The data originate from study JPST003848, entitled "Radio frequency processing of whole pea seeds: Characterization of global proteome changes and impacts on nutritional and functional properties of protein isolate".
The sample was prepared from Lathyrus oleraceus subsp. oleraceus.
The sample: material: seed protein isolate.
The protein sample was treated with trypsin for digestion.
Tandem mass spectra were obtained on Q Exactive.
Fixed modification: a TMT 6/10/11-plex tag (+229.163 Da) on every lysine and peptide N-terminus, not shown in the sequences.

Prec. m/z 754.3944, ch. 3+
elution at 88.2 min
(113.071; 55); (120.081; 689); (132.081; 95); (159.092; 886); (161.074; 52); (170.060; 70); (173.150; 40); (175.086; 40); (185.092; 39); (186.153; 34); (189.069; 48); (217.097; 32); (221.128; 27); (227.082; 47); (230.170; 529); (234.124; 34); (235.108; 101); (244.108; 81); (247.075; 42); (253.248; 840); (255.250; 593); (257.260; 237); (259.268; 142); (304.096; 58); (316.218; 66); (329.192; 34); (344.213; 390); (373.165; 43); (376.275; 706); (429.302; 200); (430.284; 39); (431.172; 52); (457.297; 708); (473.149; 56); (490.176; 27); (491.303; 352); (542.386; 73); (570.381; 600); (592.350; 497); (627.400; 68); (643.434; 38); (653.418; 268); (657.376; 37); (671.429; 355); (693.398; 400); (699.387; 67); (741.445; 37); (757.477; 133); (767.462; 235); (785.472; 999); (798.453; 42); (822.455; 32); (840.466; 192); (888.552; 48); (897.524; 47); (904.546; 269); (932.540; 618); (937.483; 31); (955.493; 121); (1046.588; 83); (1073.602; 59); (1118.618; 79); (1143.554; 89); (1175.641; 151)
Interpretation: NLLTNFWGMDFTTDK
Match confidence: confident, 99%
Modifications: only the fixed ones; Chemical formula: C98[13C]8H159N21[15N]2O29S; Monoisotopic mass: 2260.1604 Da; Precursor mass error: +0.4 ppm; Matched intensity: 76%; Protein: Small ribosomal subunit protein eS1 (KIW84_046421, A0A9D5AY71); Residues: 132-146
Explained peaks:
785.472	b5
159.092	Imm-W
457.297	b2
376.275	y1
120.081	Imm-F
932.540	b6
570.381	b3
230.170	whole tag
592.350	y3
693.398	y4
344.213	b1
671.429	b4
491.303	y2
904.546	a6
653.418	b4-18
767.462	b5-18
429.302	a2
840.466	y5
1175.641	b8
757.477	a5
955.493	y6
1143.554	y8
244.108	WG internal
1118.618	b7
542.386	a3
316.218	a1
304.096	GMD internal
161.074	GM-28 internal
189.069	GM internal
247.075	MD internal
643.434	a4
822.455	y5-18
937.483	y6-18
490.176	WGMD internal